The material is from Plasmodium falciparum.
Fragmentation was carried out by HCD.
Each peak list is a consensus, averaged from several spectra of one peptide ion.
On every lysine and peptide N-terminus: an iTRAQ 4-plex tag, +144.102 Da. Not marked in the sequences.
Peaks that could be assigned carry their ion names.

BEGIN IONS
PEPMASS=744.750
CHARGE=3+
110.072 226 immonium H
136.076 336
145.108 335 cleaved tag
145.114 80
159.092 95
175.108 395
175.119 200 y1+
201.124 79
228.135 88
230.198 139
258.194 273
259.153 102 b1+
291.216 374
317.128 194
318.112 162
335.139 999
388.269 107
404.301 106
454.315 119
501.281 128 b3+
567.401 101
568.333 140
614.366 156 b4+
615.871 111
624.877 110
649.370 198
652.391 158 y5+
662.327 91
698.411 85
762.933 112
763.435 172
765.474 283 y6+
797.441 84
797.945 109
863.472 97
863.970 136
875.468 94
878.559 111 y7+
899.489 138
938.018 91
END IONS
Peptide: NIELLNFNDHIIHNLIR [fairly high]
Formula: C98[13C]3H162N29[15N]O27
Calculated monoisotopic mass: 2231.2297 Da
Backbone bonds with an ion: 7 of 16
Order not fixed by the main ion series: I2-E3, L5-H10, H13-I16